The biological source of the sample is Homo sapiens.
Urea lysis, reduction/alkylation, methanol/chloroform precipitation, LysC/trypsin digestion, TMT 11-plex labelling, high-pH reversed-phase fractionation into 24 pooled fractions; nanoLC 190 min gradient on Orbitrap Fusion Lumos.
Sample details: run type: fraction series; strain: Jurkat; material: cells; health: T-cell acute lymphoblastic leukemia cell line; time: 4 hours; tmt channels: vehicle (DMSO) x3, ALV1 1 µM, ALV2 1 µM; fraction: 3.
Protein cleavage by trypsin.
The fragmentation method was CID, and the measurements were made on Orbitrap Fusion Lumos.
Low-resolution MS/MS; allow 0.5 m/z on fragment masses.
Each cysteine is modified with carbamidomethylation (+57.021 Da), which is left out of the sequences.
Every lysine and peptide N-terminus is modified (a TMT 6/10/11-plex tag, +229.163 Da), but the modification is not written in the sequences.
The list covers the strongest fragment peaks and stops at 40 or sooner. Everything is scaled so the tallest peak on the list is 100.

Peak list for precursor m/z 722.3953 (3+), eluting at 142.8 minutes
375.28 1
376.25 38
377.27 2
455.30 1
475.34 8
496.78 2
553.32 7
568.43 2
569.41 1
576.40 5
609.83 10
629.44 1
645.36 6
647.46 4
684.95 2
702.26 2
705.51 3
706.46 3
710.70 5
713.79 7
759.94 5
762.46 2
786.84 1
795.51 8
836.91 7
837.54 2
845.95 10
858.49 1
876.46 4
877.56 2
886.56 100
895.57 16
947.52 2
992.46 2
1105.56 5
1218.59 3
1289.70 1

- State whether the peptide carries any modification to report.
  The answer is no.

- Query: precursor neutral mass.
  Multiplying (m/z − 1.00728) by 3 gives a neutral mass of 2164.164 Da.

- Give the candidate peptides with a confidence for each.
    VSGVECMIIANDATVK [99%]

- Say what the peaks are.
  y1 = 376.25 | y1 M+1 = 377.27 | y2 = 475.34 | b8 2+ = 553.32 | y3 = 576.40 | b9 2+ = 609.83 | b10 2+ = 645.36 | y4 = 647.46 | b11 2+ = 702.26 | b12 2+ = 759.94 | y5 = 762.46 | b13 2+ = 795.51 | b14-H2O 2+ = 836.91 | b14 2+ = 845.95 | y6 = 876.46 | y6 M+1 = 877.56 | b15-H2O 2+ = 886.56 | b15 2+ = 895.57 | y7 = 947.52 | b7 = 992.46 | b8 = 1105.56 | b9 = 1218.59 | b10 = 1289.70

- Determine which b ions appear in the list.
  b7, b8, b9, b10, b11, b12, b13, b14 and b15.

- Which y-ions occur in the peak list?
  y1, y2, y3, y4, y5, y6 and y7.